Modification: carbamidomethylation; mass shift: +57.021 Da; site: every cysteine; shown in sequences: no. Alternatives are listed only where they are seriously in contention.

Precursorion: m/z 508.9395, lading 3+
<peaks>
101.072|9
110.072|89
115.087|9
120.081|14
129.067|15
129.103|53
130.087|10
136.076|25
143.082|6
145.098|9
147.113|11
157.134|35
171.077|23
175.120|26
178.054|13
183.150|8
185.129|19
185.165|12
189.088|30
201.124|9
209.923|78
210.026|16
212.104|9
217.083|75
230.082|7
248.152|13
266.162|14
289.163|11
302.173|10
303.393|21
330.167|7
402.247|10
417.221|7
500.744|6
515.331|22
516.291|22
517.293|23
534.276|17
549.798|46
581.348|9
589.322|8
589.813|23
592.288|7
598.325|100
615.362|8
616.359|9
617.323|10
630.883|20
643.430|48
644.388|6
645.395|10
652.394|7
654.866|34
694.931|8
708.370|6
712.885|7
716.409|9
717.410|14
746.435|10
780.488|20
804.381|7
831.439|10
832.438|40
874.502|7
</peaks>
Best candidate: TDLPPIRDGCRPK
Confidence: probable
Formula: C64H109N21O20S | Theoretical neutral mass: 1523.7878 Da | Error: +5.8 ppm | Intensity explained: 33% | Backbone bonds with an ion: 5 of 12 | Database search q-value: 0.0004 | Protein match: NADH dehydrogenase [ubiquinone] 1 alpha subcomplex subunit 12 (ND-B17.2, Q9VQD7) | Location: 92-104 | Organism: Drosophila melanogaster | Neutral mass: 1523.797 Da
Peak annotations: 129.103 y(1)-H2O | 130.087 y(1)-NH3 | 147.113 y(1) | 189.088 a(2) | 217.083 b(2) | 302.173 a(3) | 330.167 b(3) | 549.798 y(9)++ | 589.322 y(10)-H2O++ | 589.813 y(10)-NH3++ | 598.325 y(10)++ | 617.323 y(5) | 654.866 y(11)++

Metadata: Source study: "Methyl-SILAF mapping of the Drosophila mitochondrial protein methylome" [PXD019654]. Derived from Drosophila melanogaster. Enzyme used for proteolysis: trypsin. Spectra were acquired by HCD fragmentation.